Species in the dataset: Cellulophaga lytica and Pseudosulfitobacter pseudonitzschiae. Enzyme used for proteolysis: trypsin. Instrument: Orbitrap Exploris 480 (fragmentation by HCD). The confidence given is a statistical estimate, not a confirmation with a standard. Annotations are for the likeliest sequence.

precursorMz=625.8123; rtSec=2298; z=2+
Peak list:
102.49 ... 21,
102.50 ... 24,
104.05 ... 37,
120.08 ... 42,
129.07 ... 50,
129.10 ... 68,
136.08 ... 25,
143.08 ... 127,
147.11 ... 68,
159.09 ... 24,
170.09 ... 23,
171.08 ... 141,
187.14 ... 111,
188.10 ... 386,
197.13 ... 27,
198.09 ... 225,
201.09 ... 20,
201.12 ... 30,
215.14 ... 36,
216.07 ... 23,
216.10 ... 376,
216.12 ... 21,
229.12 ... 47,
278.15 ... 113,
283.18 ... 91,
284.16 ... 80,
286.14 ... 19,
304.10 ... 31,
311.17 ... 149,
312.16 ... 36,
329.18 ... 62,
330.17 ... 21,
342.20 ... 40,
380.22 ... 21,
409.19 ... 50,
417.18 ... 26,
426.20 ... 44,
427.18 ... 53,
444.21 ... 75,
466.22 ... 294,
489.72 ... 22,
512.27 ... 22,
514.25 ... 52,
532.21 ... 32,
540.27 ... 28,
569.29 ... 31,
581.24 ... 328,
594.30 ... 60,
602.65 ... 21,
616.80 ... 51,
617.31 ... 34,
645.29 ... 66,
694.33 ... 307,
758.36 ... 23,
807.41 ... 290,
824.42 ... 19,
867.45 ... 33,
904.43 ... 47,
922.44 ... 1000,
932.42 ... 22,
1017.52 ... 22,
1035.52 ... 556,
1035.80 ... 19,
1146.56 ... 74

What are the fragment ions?
y1 = 147.11, y2 = 278.15, y3 = 409.19, y4 = 466.22, y5 = 581.24, y6 = 694.33, y7 = 807.41, y8 = 922.44, y9 = 1035.52, b2 = 216.10, b3 = 329.18, b4 = 444.21, y1-H2O = 129.10, y8-H2O = 904.43, y9-H2O = 1017.52, b2-H2O = 198.09, b3-H2O = 311.17, b3-NH3 = 312.16, b4-H2O = 426.20, b4-NH3 = 427.18, b5-NH3 = 540.27, b8-H2O = 824.42, a2 = 188.10, int TI-CO = 187.14, int TI-H2O = 197.13, int ID-CO = 201.12, int TI = 215.14, int ID = 229.12, int IDG = 286.14, int DGM = 304.10, int TID = 330.17, int IDL = 342.20, int IDGM = 417.18, imm M = 104.05

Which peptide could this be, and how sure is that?
NTIDLIDGMMK (prob. 0.99)

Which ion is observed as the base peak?
The peak at m/z 922.44 is the ion y8, which here means the last 8 residues (DLIDGMMK), charge 1+.